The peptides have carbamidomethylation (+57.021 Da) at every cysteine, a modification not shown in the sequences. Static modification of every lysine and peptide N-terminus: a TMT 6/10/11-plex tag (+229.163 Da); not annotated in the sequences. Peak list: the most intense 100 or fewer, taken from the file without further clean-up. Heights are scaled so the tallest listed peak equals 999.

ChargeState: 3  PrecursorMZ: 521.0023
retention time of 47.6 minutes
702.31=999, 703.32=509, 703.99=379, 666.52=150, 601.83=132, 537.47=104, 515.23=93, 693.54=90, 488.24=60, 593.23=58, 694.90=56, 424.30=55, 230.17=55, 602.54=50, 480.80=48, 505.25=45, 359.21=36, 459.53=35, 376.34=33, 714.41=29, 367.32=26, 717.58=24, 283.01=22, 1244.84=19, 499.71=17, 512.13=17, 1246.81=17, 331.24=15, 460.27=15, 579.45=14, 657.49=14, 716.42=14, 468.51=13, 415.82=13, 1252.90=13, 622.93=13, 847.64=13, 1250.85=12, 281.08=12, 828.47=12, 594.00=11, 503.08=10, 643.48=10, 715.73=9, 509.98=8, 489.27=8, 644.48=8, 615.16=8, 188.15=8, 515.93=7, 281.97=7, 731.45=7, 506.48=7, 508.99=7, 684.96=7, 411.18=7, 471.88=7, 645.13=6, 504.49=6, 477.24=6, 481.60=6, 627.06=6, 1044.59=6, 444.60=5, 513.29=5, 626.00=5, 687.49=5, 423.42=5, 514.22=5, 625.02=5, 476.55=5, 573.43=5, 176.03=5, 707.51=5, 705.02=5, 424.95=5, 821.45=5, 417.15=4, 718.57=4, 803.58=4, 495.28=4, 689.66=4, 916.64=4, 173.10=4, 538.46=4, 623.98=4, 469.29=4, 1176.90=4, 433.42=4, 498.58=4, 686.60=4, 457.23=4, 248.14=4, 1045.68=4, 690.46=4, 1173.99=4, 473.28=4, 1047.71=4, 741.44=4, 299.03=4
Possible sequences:
* EELINKK (uncertain, 55%)
* EEILNKK (uncertain, 45%)
The sequence fits with Ile and with Leu.
Neutral mass: 1559.985 Da
Explained peaks, taking the likeliest candidate:
y2^2	367.32
y1	376.34
y3^2	424.30
y4^2	480.80
b2	488.24
b2 isotope	489.27
p-18^3	515.23
y5^2	537.47
y6^2	601.83
b4	714.41

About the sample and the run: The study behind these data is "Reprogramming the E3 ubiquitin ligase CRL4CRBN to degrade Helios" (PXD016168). Sample origin: Homo sapiens. Urea lysis, reduction/alkylation, methanol/chloroform precipitation, LysC/trypsin digestion, TMT 11-plex labelling, high-pH reversed-phase fractionation into 24 pooled fractions; nanoLC 190 min gradient on Orbitrap Fusion Lumos. Proteolysis: trypsin. How were the spectra acquired? On Orbitrap Fusion Lumos, using CID. Fragment tolerance: 0.5 m/z.